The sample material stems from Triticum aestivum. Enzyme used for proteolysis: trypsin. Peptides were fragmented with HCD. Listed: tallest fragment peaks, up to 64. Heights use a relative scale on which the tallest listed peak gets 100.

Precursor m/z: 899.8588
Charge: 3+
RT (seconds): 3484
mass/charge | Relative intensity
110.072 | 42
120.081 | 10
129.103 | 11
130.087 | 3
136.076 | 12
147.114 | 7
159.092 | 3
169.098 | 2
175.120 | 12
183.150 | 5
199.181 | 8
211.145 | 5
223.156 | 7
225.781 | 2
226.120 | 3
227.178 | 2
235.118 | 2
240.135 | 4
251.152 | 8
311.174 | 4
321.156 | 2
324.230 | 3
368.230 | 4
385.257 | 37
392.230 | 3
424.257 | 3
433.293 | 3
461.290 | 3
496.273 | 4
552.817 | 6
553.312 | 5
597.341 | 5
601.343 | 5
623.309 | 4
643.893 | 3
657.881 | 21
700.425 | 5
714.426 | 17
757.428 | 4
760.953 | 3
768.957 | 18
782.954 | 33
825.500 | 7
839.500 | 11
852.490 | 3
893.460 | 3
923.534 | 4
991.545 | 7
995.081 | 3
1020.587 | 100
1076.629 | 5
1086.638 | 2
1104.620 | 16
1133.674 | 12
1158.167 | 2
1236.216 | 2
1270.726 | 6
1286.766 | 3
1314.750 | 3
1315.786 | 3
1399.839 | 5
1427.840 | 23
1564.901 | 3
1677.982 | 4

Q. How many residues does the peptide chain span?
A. It contains 25 residues.

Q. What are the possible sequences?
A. LIDTASRPHLPLLHLPAAALPDPLR - 99%

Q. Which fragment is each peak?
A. [(175.120, "y(1) +R"), (385.257, "y(3) +PL"), (597.341, "y(5) +PD"), (852.490, "y(8) +AAL"), (923.534, "y(9) +A"), (1020.587, "y(10) +P"), (1133.674, "y(11) +L"), (1270.726, "y(12) +H"), (1236.216, "y(23)(2+)"), (227.178, "b(2) +LI"), (757.428, "b(7)"), (991.545, "b(9) +PH"), (496.273, "b(9)(2+)"), (1104.620, "b(10) +L"), (552.817, "b(10)(2+)"), (601.343, "b(11)(2+) +P"), (1314.750, "b(12) +L"), (657.881, "b(12)(2+)"), (1427.840, "b(13) +L"), (714.426, "b(13)(2+)"), (1564.901, "b(14) +H"), (782.954, "b(14)(2+)"), (1677.982, "b(15) +L"), (839.500, "b(15)(2+)"), (368.230, "y(3)-NH3"), (199.181, "a(2)"), (1076.629, "a(10)"), (1286.766, "a(12)"), (1399.839, "a(13)"), (169.098, "internal PA"), (183.150, "internal LP-CO"), (211.145, "internal LP"), (223.156, "internal HL-CO"), (235.118, "internal PH"), (240.135, "internal PAA"), (251.152, "internal HL"), (311.174, "internal PAAA"), (324.230, "internal LPL"), (424.257, "internal PAAAL"), (461.290, "internal HLPL"), (110.072, "imm H")]

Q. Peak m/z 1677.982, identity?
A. That peak, m/z 1677.982, is b(15): the first 15 residues (LIDTASRPHLPLLHL), charge 1+.

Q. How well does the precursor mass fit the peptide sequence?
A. The expected m/z is 899.8569, making the error +2.1 ppm.

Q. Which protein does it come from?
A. Uncharacterized protein (LOC123103626, A0A3B6KG45), residues 79 to 103 (not unique: other genes encoding it, 2).